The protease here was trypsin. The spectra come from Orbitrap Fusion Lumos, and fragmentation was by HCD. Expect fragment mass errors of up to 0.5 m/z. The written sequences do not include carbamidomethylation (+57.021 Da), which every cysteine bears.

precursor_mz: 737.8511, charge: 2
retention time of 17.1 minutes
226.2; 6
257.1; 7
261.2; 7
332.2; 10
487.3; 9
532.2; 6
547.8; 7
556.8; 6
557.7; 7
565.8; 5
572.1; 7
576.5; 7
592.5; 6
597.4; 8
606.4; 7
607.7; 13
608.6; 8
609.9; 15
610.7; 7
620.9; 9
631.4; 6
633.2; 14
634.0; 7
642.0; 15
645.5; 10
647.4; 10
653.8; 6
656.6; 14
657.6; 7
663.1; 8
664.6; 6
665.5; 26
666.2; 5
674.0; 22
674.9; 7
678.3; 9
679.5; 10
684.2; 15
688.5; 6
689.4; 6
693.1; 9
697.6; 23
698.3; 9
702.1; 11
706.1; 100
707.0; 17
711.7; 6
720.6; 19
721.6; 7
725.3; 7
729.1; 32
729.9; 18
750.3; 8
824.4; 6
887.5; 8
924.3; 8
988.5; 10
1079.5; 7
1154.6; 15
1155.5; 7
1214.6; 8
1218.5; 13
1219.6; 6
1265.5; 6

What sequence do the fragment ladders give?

The precursor, m/z 737.8511 with charge state 2+, has neutral mass 1473.688 Da.

From a start of water plus a proton (19.018), the y ions read from the C-terminal end:
y2 261.2: +242.2 = a gap that fits E + L/I, or K/Q + N (order open)
y3 332.2: +71.0 = A
y5 532.2: +200.0 = a gap that fits A + E, or L/I + S, or T + V (order open)
y6 679.5: +147.3 = a mass that would fit F, or M(+15.99)
y7 750.3: +70.8 = A
y8 887.5: +137.2 = H
y9 988.5: +101.0 = T
y11 1218.5: +230.0 = a gap that fits D + D, or E + T, or M + V (order open)
Last y ion to MH+: 256.2 = a mass that would fit K/Q + K/Q

b ladder (N-terminus first), start = proton (1.007):
b2 257.1: +256.1 = a mass that would fit K/Q + K/Q
b4 487.3: +230.2 = a gap that fits D + D, or E + T, or M + V (order open)
b6 725.3: +238.0 = a gap that fits H + T (order open)
b 1214.6: +489.3 = a gap, left open
From the last b ion to the whole peptide (MH+, less water): 242.1 = a gap that fits E + L/I, or K/Q + N (order open)

Combined: (256.1 Da)(230.2 Da)THA(147.3 Da)(200.0 Da)A(242.2 Da). These steps give only the mass of each gap.

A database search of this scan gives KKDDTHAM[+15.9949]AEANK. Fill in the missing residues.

KK accounts for the 256.1 gap (calc. 256.190).
DD accounts for the 230.2 gap (calc. 230.054).
M[+15.9949] accounts for the 147.3 gap (calc. 147.035).
AE accounts for the 200.0 gap (calc. 200.080).
NK accounts for the 242.2 gap (calc. 242.138).
Whole peptide: calculated 1473.688 Da, measured 1473.688.

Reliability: firm, 99%
Ion assignments:
- 257.1: b2
- 261.2: y2
- 332.2: y3
- 487.3: b4
- 532.2: y5
- 609.9: y11++
- 674.0: y12++
- 679.5: y6
- 725.3: b6
- 729.1: prec-H2O++
- 750.3: y7
- 887.5: y8
- 988.5: y9
- 1214.6: b11
- 1218.5: y11
- 1219.6: y11 M+1